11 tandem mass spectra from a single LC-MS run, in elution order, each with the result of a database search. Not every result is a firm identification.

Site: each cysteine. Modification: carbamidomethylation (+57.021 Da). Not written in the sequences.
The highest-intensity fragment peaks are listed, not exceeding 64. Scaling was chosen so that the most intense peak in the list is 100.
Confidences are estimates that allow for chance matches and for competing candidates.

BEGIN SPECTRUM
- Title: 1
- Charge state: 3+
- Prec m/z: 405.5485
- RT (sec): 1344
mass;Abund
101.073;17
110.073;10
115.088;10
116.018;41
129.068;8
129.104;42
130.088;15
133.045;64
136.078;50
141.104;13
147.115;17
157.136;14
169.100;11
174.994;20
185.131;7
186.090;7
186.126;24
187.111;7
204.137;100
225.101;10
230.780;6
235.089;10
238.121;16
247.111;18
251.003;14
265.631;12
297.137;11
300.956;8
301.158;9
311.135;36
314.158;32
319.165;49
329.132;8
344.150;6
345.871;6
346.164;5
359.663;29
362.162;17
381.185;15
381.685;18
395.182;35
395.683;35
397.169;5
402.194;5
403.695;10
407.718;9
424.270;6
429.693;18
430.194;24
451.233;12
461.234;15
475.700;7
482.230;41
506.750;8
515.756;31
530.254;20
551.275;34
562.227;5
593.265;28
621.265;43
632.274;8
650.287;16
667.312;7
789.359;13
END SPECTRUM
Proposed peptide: LAESPEQERR
Match confidence: 90%
Lower-ranked matches: n/a
Calculated mass: 1213.6051 Da
Species: Carnobacterium maltaromaticum
Order not shown by the fragments: P5-R10
Fragment ions: imm Q at 101.07, a2 at 157.14, b2 at 185.13, y7^3+ at 301.16, y6^2+ at 407.72, y7^2+ at 451.23, y8-H2O^2+ at 506.75, y8^2+ at 515.76, y9^2+ at 551.28
Further peaks fit a co-eluting peptide: SHHVCPACGQYDGK (4+, m/z 404.68): y1 at 147.12, y2 at 204.14, b2 at 225.10, y3 at 319.17, b3 at 362.16, b4 at 461.23, y4 at 482.23, b5 at 621.27, y6 at 667.31, b7 at 789.36

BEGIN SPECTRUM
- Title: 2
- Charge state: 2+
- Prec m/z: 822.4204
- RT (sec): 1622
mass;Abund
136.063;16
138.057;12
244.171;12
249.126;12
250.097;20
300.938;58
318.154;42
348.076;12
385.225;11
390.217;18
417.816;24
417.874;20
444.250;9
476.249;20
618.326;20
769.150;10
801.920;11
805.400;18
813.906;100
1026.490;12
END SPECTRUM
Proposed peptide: RVENQNGVEVEASGR
Match confidence: 60%
Lower-ranked matches: n/a
Fragment ions: b3 at 385.23, y4 at 390.22, y6 at 618.33, prec-NH3^2+ at 813.91, b9 at 1026.49

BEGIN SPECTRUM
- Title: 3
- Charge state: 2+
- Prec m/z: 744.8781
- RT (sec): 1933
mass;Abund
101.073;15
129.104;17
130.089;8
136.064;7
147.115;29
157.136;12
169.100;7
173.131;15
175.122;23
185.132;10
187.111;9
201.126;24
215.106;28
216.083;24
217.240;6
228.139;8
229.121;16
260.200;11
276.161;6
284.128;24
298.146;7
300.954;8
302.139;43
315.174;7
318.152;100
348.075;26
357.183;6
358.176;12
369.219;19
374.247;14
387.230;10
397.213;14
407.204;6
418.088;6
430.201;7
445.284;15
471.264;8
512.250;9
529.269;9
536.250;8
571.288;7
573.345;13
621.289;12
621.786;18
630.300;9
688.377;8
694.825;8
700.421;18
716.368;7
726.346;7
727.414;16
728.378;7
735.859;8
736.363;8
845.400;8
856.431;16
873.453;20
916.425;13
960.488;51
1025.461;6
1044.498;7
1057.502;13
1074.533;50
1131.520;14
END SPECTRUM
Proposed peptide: VDSLNSQGDQANLK
Match confidence: 99%
Lower-ranked matches: n/a
Calculated mass: 1487.7216 Da
Species: Carnobacterium maltaromaticum
Order not shown by the fragments: V1-D2, Q7-G8
Fragment ions: imm Q at 101.07, y1-H2O at 129.10, y1-NH3 at 130.09, y1 at 147.12, a2 at 187.11, b2 at 215.11, y2 at 260.20, b3-H2O at 284.13, b3 at 302.14, int(SLN) at 315.17, y3 at 374.25, b4-H2O at 397.21, int(DSLN) at 430.20, y4 at 445.28, b5 at 529.27, y5 at 573.35, y6 at 688.38, b7-H2O at 726.35, prec-NH3^2+ at 736.36, y8-NH3 at 856.43, y8 at 873.45, y9 at 960.49, y10-NH3 at 1057.50, y10 at 1074.53

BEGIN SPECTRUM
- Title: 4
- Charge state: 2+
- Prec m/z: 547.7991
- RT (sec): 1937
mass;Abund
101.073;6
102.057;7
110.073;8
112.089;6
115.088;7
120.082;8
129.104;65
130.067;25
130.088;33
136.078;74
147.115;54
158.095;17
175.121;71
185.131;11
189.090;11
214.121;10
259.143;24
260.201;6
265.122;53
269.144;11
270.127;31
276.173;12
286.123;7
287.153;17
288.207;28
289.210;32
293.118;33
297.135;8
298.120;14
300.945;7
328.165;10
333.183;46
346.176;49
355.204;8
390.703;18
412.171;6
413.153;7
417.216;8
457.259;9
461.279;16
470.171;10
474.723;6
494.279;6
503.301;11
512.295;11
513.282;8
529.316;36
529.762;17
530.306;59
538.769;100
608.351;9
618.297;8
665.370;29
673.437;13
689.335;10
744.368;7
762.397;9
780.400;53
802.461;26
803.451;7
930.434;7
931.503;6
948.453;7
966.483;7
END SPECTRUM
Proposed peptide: YEEGKDILK
Match confidence: 98%
Lower-ranked matches: n/a
Calculated mass: 1093.5655 Da
Order not shown by the fragments: G4-I7
Fragment ions: imm E at 102.06, y1-H2O at 129.10, y1-NH3 at 130.09, imm Y at 136.08, y1 at 147.12, y2 at 260.20, a2 at 265.12, b2 at 293.12, y8-H2O^2+ at 457.26, y6 at 673.44, y7 at 802.46, y8 at 931.50, b8 at 948.45

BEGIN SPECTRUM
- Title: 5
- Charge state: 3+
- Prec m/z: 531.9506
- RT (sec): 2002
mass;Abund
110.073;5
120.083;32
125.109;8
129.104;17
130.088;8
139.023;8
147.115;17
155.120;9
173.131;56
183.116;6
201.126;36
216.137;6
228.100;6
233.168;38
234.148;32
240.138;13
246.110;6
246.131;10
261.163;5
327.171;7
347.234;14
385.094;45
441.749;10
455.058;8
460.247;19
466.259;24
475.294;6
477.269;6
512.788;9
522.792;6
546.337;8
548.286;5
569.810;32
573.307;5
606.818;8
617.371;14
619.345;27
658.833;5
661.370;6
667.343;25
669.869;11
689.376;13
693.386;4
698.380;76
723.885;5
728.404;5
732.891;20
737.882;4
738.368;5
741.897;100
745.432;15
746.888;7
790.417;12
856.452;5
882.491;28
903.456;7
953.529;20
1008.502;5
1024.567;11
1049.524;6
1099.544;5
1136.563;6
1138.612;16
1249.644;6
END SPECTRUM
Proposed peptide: FISTNKDTNLPSEK
Match confidence: 85%
Lower-ranked matches: n/a
Calculated mass: 1592.8046 Da
Order not shown by the fragments: S3-T4, N5-K6, D7-L10, P11-E13
Fragment ions: imm F at 120.08, y1-H2O at 129.10, y1-NH3 at 130.09, y1 at 147.12, a2 at 233.17, b2 at 261.16, y4 at 460.25, y10^2+ at 573.31, y12-NH3^2+ at 658.83, y12^2+ at 667.34, y13^2+ at 723.89, y8 at 903.46
Further peaks fit a co-eluting peptide: LSGTVNAAHQAAQLSK (3+, m/z 532.63): b2 at 201.13, y2 at 234.15, y3 at 347.23, y4 at 475.29, y6 at 617.37, y7 at 745.43, y8 at 882.49, y9 at 953.53, y10 at 1024.57, y11 at 1138.61, b13 at 1249.64

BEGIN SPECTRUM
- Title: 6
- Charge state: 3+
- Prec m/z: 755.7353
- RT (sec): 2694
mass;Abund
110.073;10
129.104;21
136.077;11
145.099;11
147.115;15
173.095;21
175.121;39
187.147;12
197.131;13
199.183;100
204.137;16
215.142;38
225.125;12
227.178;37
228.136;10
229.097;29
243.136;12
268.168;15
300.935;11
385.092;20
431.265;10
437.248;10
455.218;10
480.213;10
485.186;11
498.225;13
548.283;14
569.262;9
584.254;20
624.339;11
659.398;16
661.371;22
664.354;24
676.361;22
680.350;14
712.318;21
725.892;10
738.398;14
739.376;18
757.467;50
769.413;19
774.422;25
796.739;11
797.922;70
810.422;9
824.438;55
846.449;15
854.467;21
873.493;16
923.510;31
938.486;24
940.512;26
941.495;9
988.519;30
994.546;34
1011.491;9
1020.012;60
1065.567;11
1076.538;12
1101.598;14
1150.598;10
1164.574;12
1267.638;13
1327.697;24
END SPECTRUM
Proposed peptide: IISEMHVQPEIDVDNEIRK
Match confidence: 99%
Lower-ranked matches: n/a
Calculated mass: 2264.1471 Da
Species: Carnobacterium maltaromaticum
Order not shown by the fragments: S3-M5, H6-V7, P9-E10, N15-R18
Fragment ions: imm H at 110.07, y1-H2O at 129.10, y1 at 147.12, a2 at 199.18, b2 at 227.18, y7^2+ at 437.25, int(PEID) at 455.22, int(SEMH) at 485.19, y5 at 659.40, y11^2+ at 664.35, y13-NH3^2+ at 769.41, y6 at 774.42, b7 at 810.42, y14^2+ at 846.45, y7 at 873.49, b8 at 938.49, y8 at 988.52, y17-NH3^2+ at 1011.49, y17^2+ at 1020.01, y18^2+ at 1076.54, y9 at 1101.60, b10 at 1164.57, y11 at 1327.70

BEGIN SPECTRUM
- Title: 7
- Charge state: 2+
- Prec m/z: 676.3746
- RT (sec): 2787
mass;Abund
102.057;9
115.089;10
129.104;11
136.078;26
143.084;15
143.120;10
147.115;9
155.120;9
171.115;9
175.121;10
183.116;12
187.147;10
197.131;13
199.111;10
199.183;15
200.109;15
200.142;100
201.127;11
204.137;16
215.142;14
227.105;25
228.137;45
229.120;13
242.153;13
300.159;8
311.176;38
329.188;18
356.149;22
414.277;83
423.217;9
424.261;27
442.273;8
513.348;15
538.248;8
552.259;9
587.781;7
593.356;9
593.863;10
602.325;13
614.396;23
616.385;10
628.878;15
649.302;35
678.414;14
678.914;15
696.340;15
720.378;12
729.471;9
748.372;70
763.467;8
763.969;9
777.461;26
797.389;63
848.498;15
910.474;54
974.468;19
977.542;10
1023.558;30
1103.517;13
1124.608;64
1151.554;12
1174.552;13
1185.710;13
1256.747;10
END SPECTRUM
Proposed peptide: NITLITTEQYR
Match confidence: 99%
Lower-ranked matches: n/a
Calculated mass: 1350.7143 Da
Order not shown by the fragments: N1-I2, T7-Y10
Fragment ions: imm E at 102.06, imm Y at 136.08, y1 at 175.12, a2 at 200.14, b2 at 228.14, b3-H2O at 311.18, b3 at 329.19, a4 at 414.28, b4-H2O at 424.26, b4 at 442.27, y5 at 696.34, y6 at 797.39, y7 at 910.47, y8 at 1023.56, y9 at 1124.61

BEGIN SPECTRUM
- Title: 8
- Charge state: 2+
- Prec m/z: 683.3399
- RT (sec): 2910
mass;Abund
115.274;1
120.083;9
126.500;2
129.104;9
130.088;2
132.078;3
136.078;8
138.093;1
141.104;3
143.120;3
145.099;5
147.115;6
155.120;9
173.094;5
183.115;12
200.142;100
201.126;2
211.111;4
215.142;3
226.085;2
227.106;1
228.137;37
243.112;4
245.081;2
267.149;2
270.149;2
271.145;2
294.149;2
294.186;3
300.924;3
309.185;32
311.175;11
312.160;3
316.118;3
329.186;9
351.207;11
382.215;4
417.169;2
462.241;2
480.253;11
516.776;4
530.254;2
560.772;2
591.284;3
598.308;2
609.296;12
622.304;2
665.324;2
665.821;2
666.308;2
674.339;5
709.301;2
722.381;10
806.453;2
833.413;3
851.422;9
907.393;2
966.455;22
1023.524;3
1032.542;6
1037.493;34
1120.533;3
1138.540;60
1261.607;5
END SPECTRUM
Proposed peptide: NLTADEIEEGFK
Match confidence: 99%
Lower-ranked matches: n/a
Calculated mass: 1364.6460 Da
Species: Carnobacterium maltaromaticum
Order not shown by the fragments: N1-L2
Fragment ions: imm F at 120.08, y1-H2O at 129.10, y1-NH3 at 130.09, int(TA-CO) at 145.10, y1 at 147.12, int(TA) at 173.09, a2 at 200.14, b2-NH3 at 211.11, int(LT) at 215.14, b2 at 228.14, int(DE) at 245.08, y2 at 294.19, b3-H2O at 311.18, b3-NH3 at 312.16, int(ADE) at 316.12, b3 at 329.19, y3 at 351.21, b4-H2O at 382.22, int(TADE) at 417.17, y4-H2O at 462.24, y4 at 480.25, y10-H2O^2+ at 560.77, y5-H2O at 591.28, y5 at 609.30, prec-H2O^2+ at 674.34, y6 at 722.38, y7-H2O at 833.41, y7 at 851.42, y8 at 966.46, y9 at 1037.49, y10-H2O at 1120.53, y10 at 1138.54

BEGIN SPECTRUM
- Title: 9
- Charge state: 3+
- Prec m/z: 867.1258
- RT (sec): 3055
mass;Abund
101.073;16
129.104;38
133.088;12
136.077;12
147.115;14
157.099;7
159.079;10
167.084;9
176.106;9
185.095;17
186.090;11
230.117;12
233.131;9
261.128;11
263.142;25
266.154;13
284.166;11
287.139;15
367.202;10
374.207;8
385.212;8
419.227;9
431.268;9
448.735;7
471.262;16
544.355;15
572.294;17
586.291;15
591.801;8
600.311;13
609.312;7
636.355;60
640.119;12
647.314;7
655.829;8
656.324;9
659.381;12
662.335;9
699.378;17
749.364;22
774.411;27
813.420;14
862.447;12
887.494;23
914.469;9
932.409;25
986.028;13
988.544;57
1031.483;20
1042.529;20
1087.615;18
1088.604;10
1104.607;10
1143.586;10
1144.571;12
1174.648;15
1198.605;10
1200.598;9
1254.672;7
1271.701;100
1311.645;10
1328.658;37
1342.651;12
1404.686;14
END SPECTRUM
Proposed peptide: KDQVDLNTQTGQPSVTIDDLGNLK
Match confidence: 99%
Lower-ranked matches: n/a
Calculated mass: 2598.3137 Da
Species: Carnobacterium maltaromaticum
Order not shown by the fragments: K1-V4, G21-L23
Fragment ions: imm Q at 101.07, y1-H2O at 129.10, y1 at 147.12, int(PS-CO) at 157.10, int(TG) at 159.08, int(PS-H2O) at 167.08, int(PS) at 185.10, int(GQ) at 186.09, int(TQ) at 230.12, int(PSV-H2O) at 266.15, int(PSV) at 284.17, int(QTG) at 287.14, int(PSVT) at 385.21, y4 at 431.27, b8-H2O^2+ at 448.74, b4 at 471.26, y5 at 544.36, b10^2+ at 572.29, b5 at 586.29, b11-H2O^2+ at 591.80, y12^2+ at 636.36, b12-H2O^2+ at 655.83, b12-NH3^2+ at 656.32, y6 at 659.38, b6 at 699.38, y7 at 774.41, b7 at 813.42, y8 at 887.49, b8 at 914.47, y9 at 988.54, b9 at 1042.53, y10 at 1087.62, b10 at 1143.59, y11 at 1174.65, b11 at 1200.60, y12-NH3 at 1254.67, y12 at 1271.70, b12-NH3 at 1311.65, b12 at 1328.66

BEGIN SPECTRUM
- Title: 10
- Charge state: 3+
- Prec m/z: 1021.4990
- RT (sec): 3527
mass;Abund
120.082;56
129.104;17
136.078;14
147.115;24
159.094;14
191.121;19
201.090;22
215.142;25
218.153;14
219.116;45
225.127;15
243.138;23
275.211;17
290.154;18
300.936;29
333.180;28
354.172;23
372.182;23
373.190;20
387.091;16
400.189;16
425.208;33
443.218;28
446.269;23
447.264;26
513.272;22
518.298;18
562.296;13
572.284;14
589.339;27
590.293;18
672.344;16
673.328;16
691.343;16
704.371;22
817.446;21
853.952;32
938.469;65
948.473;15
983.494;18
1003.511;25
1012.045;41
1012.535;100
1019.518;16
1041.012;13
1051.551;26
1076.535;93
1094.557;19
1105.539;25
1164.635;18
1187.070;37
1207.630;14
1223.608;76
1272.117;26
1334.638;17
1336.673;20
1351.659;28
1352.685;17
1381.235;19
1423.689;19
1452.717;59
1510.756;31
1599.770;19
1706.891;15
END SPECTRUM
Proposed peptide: FAATEGLYEDSGDPASWTLIGFQDTDKK
Match confidence: 90%
Lower-ranked matches: n/a
Calculated mass: 3061.4193 Da
Species: Carnobacterium maltaromaticum
Order not shown by the fragments: F1-A2, T4-E5, G6-L7, S11-D13, P14-T18, G21-D26
Fragment ions: imm F at 120.08, y1-H2O at 129.10, imm Y at 136.08, y1 at 147.12, imm W at 159.09, a2 at 191.12, b2 at 219.12, y2 at 275.21, b3 at 290.15, b4-H2O at 373.19, b7-H2O at 672.34, y15^2+ at 853.95, y8 at 938.47, y18^2+ at 983.49, y19^2+ at 1041.01, y9 at 1051.55, y20^2+ at 1105.54, y10 at 1164.64, y21^2+ at 1187.07, y23^2+ at 1272.12, y15 at 1706.89

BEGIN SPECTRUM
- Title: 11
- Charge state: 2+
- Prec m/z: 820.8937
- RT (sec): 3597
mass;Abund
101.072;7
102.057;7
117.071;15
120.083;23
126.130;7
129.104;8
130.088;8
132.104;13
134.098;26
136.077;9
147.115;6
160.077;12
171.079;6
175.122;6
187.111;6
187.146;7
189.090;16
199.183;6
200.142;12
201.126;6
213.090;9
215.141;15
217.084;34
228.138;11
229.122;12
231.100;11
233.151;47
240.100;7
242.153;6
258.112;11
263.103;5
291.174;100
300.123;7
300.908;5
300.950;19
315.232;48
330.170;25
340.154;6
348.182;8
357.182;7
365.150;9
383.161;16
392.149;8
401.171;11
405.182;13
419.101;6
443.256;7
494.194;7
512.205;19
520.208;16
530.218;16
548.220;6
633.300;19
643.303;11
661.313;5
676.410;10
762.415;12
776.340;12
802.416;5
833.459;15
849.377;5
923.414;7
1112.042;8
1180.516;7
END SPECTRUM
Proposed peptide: ETSTELDFEQIDTL
Match confidence: 99%
Lower-ranked matches: n/a
Calculated mass: 1639.7465 Da
Species: Carnobacterium maltaromaticum
Order not shown by the fragments: E1-T2, S3-L6, E9-Q10
Fragment ions: imm Q at 101.07, a1 at 102.06, imm F at 120.08, y1 at 132.10, b2-H2O at 213.09, y2-H2O at 215.14, b2 at 231.10, y2 at 233.15, b3-H2O at 300.12, y3-H2O at 330.17, y3 at 348.18, int(QID) at 357.18, int(DFE) at 392.15, b4-H2O at 401.17, int(FEQ) at 405.18, y4-H2O at 443.26, int(DFEQ) at 520.21, b5-H2O at 530.22, b6-H2O at 643.30, b6 at 661.31, b7 at 776.34, b8 at 923.41, b10 at 1180.52

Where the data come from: Conditions of this sample: material: bacterial cells; medium: meat simulation medium; time: exponential growth phase. Proteins were digested with trypsin. The mass spectrometer used was Q Exactive HF-X, with HCD as the fragmentation method.